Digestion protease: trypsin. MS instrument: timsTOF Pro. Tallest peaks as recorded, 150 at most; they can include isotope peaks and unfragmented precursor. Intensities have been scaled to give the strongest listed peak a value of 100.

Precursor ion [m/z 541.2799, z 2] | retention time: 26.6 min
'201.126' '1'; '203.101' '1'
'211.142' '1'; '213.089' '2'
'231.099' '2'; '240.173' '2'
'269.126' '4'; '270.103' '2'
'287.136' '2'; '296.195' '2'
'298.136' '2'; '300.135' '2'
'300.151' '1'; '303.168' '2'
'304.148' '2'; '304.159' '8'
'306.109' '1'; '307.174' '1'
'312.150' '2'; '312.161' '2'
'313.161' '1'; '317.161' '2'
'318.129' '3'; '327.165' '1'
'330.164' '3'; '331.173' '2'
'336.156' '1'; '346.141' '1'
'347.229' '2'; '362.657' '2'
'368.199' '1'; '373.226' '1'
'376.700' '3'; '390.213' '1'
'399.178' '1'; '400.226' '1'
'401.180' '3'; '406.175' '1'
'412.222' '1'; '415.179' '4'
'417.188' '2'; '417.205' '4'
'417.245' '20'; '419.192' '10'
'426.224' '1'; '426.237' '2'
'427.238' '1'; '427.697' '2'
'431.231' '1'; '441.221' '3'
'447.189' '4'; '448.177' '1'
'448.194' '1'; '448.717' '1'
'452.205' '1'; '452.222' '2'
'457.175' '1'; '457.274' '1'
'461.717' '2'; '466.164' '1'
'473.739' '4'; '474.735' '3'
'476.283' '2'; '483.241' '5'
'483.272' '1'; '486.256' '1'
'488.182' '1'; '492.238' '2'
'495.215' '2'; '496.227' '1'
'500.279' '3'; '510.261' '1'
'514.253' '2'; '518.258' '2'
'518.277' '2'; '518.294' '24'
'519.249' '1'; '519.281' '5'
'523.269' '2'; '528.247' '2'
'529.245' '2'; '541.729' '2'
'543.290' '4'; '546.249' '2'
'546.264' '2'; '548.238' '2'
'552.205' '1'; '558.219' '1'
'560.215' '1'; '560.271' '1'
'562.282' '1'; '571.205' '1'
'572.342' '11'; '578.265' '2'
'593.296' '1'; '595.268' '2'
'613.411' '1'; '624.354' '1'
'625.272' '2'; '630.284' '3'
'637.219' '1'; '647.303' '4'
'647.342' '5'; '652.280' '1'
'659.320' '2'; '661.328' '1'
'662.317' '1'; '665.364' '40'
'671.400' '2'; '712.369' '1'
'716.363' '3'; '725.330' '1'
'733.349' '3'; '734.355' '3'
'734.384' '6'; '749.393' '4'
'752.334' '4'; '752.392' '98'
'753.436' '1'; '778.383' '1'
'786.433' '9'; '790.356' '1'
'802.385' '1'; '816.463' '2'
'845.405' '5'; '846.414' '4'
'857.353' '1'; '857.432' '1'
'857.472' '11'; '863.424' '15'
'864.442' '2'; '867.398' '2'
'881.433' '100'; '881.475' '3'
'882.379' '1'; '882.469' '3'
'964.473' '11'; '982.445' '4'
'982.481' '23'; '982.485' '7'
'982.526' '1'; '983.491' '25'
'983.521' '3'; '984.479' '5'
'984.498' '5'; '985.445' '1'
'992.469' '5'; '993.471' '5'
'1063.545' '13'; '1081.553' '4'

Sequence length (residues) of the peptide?
Residues: 9.

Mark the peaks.
304.159 → y2
417.245 → y3
518.294 → y4
665.364 → y5
752.392 → y6
376.700 → y6^2
881.433 → y7
441.221 → y7^2
982.485 → y8
201.126 → b2
330.164 → b3
417.205 → b4
778.383 → b7
287.136 → y2-NH3
400.226 → y3-NH3
500.279 → y4-H2O
647.342 → y5-H2O
734.384 → y6-H2O
863.424 → y7-H2O
964.473 → y8-H2O
483.241 → y8-NH3^2
312.150 → b3-H2O
546.249 → b5-H2O
647.303 → b6-H2O
1081.553 → p
318.129 → internal TES
336.156 → internal SFT

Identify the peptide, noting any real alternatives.
VTESFTIER, high

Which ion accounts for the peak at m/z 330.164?
m/z 330.164, ion b3, the first 3 residues (VTE), charge 1+.

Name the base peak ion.
The signal at m/z 881.433 corresponds to y7, namely the last 7 residues (ESFTIER), charge 1+.